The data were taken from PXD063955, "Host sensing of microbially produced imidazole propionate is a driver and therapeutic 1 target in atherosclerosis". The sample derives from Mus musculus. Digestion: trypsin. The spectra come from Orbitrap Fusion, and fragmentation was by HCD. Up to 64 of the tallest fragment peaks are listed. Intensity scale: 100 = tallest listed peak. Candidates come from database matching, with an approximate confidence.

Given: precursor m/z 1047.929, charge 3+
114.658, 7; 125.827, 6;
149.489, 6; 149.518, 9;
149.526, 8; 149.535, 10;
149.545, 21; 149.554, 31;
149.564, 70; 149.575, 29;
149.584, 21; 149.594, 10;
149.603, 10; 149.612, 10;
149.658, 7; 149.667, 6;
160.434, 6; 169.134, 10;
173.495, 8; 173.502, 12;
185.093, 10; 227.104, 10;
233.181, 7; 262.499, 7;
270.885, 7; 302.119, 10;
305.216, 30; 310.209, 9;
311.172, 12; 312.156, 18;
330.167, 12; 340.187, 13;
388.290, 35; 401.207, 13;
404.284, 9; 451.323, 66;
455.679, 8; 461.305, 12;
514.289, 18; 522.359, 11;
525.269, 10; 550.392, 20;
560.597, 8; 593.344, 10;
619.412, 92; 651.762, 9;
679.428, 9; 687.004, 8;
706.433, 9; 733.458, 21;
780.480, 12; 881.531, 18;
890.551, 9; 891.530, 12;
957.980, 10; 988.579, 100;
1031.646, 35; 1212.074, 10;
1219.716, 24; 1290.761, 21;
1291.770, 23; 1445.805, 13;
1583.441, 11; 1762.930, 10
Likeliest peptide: DTIALLC[Carbamidomethyl]K[TMTpro]PEPELNAAIPSANPAK[TMTpro]
Posterior probability: 0.90
Not ruled out: none
Mods: carbamidomethylation on C7, a TMTpro tag on K8 and a TMTpro tag on K24
Explained intensity: 41%
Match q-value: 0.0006
Order taken from the database: D1-I3, L6-K8, P9-E10, P11-I17, S19-A20
Ion assignments: y1 (451.323); y2 (522.359); y3 (619.412); y3++ (310.209); y4 (733.458); y6 (891.530); y7 (988.579); b3 (330.167); b4 (401.207); b5 (514.289); b8 (1219.716); b10 (1445.805); b3-H2O (312.156); int. PEL (340.187); int. PELNA (525.269); cleaved tag (305.216)